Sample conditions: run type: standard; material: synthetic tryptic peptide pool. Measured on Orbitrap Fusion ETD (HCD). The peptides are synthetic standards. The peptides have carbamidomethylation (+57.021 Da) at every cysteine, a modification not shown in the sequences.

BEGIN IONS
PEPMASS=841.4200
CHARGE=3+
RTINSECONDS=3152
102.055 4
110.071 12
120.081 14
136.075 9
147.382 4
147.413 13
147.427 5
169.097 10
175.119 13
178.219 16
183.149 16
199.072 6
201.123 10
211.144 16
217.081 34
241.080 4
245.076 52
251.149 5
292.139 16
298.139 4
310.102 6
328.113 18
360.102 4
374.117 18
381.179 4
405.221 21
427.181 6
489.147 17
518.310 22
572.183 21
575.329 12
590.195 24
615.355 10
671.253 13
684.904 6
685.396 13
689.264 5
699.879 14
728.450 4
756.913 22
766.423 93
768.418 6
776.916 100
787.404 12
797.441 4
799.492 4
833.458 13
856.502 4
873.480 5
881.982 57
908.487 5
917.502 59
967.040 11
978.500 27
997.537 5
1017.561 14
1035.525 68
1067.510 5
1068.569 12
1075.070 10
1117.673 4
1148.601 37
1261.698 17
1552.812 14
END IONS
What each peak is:
imm. E	102.055
imm. H	110.071
imm. F	120.081
imm. Y	136.075
int. AP	169.097
y1	175.119
int. PL-CO	183.149
int. TV	201.123
int. PL	211.144
a2	217.081
b2	245.076
int. HL	251.149
int. PGH	292.139
b3	374.117
int. LPGH	405.221
b4	489.147
int. PGHLL	518.310
b5-H2O	572.183
int. PGHLLG	575.329
b5	590.195
int. PLPGHL	615.355
b6-H2O	671.253
b6	689.264
y12^2	699.879
y6	766.423
y14^2	776.916
y15^2	833.458
y16-NH3^2	873.480
y16^2	881.982
y17-H2O^2	908.487
y17^2	917.502
y18^2	967.040
y8	978.500
y19^2	1017.561
y9	1035.525
y20^2	1075.070
y10	1148.601
y11	1261.698
y14	1552.812
Best match: DEEDTVAPLPGHLLGPDPYALFR
Est. probability: 0.99
Runners-up: none
Mods: none
Formula: C115H172N28O36
Calculated mass: 2521.2489 Da
Precursor mass error: -4.3 ppm
Share of listed intensity explained: 83%
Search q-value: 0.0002
Termini: one end was not made by the enzyme